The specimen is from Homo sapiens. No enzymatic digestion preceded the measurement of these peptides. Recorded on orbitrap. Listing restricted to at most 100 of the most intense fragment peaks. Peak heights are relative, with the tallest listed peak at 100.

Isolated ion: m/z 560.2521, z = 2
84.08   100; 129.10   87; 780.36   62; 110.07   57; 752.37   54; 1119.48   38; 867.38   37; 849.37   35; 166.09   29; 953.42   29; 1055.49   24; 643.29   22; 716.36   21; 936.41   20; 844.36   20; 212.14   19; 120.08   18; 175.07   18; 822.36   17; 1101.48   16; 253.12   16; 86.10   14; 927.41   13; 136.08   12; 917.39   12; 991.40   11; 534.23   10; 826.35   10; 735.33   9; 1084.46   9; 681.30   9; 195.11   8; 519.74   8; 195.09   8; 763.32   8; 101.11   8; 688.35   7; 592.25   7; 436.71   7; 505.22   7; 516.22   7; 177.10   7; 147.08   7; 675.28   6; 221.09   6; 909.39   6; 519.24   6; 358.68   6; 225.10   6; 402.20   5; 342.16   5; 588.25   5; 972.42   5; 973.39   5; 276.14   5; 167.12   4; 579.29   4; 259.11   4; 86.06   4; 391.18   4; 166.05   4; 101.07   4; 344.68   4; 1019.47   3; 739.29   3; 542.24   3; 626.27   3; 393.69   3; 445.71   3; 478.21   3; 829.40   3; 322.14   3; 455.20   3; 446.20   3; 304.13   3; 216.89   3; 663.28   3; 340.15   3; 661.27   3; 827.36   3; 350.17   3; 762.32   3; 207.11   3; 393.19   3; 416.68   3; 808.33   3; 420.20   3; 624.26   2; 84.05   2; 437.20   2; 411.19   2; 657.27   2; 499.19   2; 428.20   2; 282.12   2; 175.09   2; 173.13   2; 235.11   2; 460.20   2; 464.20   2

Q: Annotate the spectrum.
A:
166.09 → y1
253.12 → y2
340.15 → y3
534.23 → y5
681.30 → y6
844.36 → y7
991.40 → y8
276.14 → b2
643.29 → b5
780.36 → b6
867.38 → b7
235.11 → y2-H2O
322.14 → y3-H2O
516.22 → y5-H2O
663.28 → y6-H2O
826.35 → y7-H2O
973.39 → y8-H2O
212.14 → b2-CH4SO
259.11 → b2-NH3
579.29 → b5-CH4SO
626.27 → b5-NH3
716.36 → b6-CH4SO
763.32 → b6-NH3
849.37 → b7-H2O
936.41 → b8-H2O
101.11 → a1
282.12 → GHS internal
342.16 → FGH internal
505.22 → YFGH internal
84.08 → K-NH3 immonium
110.07 → H immonium
120.08 → F immonium
136.08 → Y immonium

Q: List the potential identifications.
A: KM(ox)YFGHSSF - 0.99

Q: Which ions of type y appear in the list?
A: y1, y2, y3, y5, y6, y7 and y8.

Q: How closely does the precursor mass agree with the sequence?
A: The deviation from the calculated m/z of 560.2500 is +3.7 ppm.